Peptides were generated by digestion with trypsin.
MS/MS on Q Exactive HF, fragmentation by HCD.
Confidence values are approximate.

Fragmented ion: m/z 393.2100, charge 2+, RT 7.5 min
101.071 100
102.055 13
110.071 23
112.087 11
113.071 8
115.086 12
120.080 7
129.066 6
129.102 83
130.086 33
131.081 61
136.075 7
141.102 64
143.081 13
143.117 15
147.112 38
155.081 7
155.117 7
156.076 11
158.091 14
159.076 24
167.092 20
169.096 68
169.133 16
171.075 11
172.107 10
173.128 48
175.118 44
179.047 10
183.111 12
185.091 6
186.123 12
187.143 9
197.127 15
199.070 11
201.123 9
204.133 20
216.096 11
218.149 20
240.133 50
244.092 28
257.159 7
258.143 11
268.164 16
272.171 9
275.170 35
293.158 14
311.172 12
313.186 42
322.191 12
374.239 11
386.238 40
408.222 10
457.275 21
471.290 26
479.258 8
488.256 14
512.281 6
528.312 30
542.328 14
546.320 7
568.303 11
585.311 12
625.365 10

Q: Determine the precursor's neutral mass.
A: 784.405 Da [(m/z − 1.00728) × 2].

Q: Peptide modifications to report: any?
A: Yes, record carbamidomethylation on the N-terminus.

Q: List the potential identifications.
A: (cam)-ADAPVAGK - probable

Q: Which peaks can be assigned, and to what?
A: 147.112 -> y(1); 204.133 -> y(2); 275.170 -> y(3); 374.239 -> y(4); 471.290 -> y(5); 542.328 -> y(6); 129.066 -> b(1); 244.092 -> b(2); 129.102 -> y(1)-18; 130.086 -> y(1)-17; 186.123 -> y(2)-18; 257.159 -> y(3)-18; 258.143 -> y(3)-17; 101.071 -> a(1); 216.096 -> a(2); 268.164 -> APV internal